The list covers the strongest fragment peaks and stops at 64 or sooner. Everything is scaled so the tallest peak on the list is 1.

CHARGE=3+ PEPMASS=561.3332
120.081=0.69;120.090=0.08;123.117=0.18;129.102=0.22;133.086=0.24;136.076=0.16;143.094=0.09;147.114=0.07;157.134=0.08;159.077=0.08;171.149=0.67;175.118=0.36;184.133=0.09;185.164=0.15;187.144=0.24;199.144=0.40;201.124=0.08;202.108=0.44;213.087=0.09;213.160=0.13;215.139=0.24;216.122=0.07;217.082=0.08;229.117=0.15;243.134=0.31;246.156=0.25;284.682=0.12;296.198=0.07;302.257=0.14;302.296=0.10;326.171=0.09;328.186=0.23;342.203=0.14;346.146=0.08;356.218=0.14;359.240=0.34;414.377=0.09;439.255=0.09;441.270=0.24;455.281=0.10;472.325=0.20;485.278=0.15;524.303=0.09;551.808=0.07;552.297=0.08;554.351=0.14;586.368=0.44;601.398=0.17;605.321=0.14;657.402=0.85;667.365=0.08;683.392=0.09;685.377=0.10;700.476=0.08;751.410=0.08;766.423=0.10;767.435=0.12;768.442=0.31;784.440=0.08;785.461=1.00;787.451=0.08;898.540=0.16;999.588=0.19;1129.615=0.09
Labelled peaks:
- y1 +R, 175.118
- y2 +A, 246.156
- y3 +L, 359.240
- y4 +L, 472.325
- y5 +N, 586.368
- y6 +A, 657.402
- y7 +Q, 785.461
- y8 +I, 898.540
- y9 +T, 999.588
- b2 +VV, 199.144
- b3 +E, 328.186
- b4 +L, 441.270
- b5 +L, 554.351
- b6 +E, 683.392
- b7 +T, 784.440
- y7-NH3, 768.442
- b7-H2O, 766.423
- a2, 171.149
- int. TI-CO, 187.144
- int. VE-CO, 201.124
- int. TI, 215.139
- int. VE, 229.117
- int. EL, 243.134
- int. VEL, 342.203
- int. ELL, 356.218
Top candidate: VVELLETIQANLLAR
Probability correct: 0.99
Mods: none
Molecular formula: C75H132N20O23
Explained intensity: 59%
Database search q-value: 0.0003
Organism: Ectocarpus siliculosus
Precursor neutral mass: 1680.978 Da
Order not fixed by the main ion series: none

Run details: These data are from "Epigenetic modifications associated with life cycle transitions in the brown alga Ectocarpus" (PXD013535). Sample source (organism): Ectocarpus siliculosus. Sample conditions: strain: Ec32; material: histones from isolated nuclei; extract: acid-extracted histones, SDS-PAGE gel band, protease digest. Cleaved with trypsin. Peptides were fragmented with HCD and the spectra were recorded on Q Exactive HF-X.